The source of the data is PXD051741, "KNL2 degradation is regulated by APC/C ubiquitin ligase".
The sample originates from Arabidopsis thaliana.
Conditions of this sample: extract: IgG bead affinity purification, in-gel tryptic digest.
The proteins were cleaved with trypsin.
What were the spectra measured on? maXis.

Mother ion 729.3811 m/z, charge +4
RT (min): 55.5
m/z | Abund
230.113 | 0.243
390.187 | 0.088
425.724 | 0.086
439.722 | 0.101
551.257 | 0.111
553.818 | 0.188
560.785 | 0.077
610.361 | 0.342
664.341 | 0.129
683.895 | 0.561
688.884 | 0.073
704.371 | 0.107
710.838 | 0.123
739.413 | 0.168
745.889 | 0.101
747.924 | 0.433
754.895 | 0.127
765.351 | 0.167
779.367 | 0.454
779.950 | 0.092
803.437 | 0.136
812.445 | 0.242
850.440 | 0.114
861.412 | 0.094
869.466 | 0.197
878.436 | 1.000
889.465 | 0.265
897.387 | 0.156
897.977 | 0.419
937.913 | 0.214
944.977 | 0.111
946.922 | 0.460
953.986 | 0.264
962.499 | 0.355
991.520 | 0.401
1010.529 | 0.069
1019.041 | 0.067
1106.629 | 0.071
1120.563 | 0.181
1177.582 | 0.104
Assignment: ELHGKANQAPLDIKDVPNDEVIPM(+15.99)VR
Probability: 0.60
Alternatives: none
Identified fragments: 439.722 = b8²⁺, 861.412 = b8-NH3, 878.436 = b8, 962.499 = b18-NH3²⁺, 1010.529 = y18-NH3²⁺, 1019.041 = y18²⁺